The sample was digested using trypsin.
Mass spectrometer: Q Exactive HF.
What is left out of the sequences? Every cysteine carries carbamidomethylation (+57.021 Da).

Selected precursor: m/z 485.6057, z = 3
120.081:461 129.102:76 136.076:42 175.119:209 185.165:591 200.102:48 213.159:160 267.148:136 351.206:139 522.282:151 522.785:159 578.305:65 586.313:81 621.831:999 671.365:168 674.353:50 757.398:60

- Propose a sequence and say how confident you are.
  1. LVAQGVADQLERR, confident

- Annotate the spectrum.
  - 175.119: y1
- 185.165: a2
- 200.102: AQ internal
- 213.159: b2
- 351.206: y5^2
- 522.282: y9^2
- 522.785: y9^2 iso1
- 586.313: y10^2
- 621.831: y11^2
- 671.365: y12^2

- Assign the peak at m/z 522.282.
  The ion at m/z 522.282 is y9^2, corresponding to the last 9 residues (GVADQLERR), charge 2+.

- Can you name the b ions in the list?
  b2.

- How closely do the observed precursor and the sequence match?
  The error is -3.3 ppm relative to the theoretical m/z of 485.6073.

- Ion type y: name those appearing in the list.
  y1, y5, y9, y10, y11 and y12.